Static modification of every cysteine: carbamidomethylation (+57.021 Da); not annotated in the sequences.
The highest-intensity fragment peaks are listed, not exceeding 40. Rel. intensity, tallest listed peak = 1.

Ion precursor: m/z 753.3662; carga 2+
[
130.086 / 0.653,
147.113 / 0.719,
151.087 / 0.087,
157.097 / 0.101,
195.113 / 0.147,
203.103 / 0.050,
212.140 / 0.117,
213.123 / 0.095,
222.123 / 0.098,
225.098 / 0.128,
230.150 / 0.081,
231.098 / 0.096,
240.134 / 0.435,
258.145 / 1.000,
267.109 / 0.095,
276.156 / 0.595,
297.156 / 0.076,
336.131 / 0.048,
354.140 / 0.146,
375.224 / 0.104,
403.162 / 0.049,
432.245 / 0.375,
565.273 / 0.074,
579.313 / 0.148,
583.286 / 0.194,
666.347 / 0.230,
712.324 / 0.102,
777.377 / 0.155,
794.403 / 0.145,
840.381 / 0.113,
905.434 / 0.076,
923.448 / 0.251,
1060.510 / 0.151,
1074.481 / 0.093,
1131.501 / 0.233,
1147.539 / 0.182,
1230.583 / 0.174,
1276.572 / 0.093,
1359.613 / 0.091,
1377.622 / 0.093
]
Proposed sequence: KTESHEQSFGVEK - secure, 99%
Modified residues: none; Protein: Factor VII-activating protease (HABP2, A0A5F5PJC3); Protein positions: 341-353; Species: Equus caballus; Residues whose order the peaks leave open: none
Annotated peaks: [(130.086, "y1-NH3"), (147.113, "y1"), (157.097, "internal-GV"), (203.103, "internal-TE-CO"), (212.140, "b2-H2O"), (213.123, "b2-NH3"), (225.098, "internal-SH"), (230.150, "b2"), (231.098, "internal-TE"), (258.145, "y2-H2O"), (267.109, "internal-HE"), (276.156, "y2"), (336.131, "internal-ESH-H2O"), (354.140, "internal-ESH"), (375.224, "y3"), (432.245, "y4"), (565.273, "b5-H2O"), (579.313, "y5"), (583.286, "b5"), (666.347, "y6"), (712.324, "b6"), (777.377, "y7-NH3"), (794.403, "y7"), (840.381, "b7"), (905.434, "y8-H2O"), (923.448, "y8"), (1060.510, "y9"), (1074.481, "b9"), (1131.501, "b10"), (1147.539, "y10"), (1230.583, "b11"), (1276.572, "y11"), (1359.613, "b12"), (1377.622, "y12")]

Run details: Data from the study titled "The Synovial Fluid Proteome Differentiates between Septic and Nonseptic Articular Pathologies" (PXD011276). The sample is from Equus caballus. Sample details: material: synovial fluid; health: osteochondrosis; extract: ProteoMiner low-abundance protein enrichment, on-bead tryptic digest. The digestion used trypsin. The data come from Q Exactive.